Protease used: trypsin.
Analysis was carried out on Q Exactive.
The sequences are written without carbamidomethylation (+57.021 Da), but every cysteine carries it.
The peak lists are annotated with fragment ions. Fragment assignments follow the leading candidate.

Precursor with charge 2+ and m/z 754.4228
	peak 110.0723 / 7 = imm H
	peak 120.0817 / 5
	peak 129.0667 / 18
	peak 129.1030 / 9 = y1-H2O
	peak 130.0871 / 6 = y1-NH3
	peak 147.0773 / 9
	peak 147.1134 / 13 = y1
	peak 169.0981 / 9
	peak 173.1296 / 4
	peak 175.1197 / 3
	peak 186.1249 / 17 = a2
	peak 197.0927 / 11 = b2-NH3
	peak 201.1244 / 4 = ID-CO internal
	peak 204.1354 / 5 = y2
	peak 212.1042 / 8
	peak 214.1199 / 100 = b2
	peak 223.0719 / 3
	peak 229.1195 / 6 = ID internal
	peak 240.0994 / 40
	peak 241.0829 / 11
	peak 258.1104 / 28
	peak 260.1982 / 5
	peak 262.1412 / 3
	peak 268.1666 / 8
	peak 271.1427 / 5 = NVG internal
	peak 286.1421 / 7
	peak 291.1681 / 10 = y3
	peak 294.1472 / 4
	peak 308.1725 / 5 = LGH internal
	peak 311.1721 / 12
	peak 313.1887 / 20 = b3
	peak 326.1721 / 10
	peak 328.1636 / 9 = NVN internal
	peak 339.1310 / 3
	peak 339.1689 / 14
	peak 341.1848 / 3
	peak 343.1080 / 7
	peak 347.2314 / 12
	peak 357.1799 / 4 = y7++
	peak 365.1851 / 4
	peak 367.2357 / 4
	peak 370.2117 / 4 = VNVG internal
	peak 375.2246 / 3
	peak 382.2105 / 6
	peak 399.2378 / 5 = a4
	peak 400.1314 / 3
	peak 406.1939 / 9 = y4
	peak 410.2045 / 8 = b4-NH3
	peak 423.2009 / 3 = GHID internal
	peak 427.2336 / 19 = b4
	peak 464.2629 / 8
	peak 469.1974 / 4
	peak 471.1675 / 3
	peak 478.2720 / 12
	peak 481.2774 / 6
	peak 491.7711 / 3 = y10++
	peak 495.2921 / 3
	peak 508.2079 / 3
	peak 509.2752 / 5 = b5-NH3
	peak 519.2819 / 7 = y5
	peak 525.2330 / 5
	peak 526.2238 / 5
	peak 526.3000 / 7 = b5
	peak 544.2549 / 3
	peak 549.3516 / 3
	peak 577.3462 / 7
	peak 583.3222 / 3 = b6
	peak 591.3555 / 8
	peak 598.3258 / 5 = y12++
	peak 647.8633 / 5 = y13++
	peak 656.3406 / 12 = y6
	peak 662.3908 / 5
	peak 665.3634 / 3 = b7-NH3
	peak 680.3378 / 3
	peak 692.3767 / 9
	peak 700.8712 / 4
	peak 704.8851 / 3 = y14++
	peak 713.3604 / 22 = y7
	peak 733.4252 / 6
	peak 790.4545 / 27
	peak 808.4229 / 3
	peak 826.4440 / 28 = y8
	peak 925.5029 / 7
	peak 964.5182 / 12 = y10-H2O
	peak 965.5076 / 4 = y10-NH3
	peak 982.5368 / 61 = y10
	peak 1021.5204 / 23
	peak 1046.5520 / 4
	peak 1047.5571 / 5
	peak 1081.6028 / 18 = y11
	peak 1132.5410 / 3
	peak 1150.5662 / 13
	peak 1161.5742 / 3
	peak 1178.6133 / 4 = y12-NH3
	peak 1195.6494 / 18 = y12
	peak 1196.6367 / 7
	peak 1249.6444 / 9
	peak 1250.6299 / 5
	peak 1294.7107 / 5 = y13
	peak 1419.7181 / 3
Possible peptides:
1. VNVNVGVLGHIDSGK, 0.99
Theoretical neutral mass: 1506.8154 Da; Mass error: +10.3 ppm; Matched intensity: 52%; Precursor neutral mass: 1506.831 Da; Stretches of unproven order: none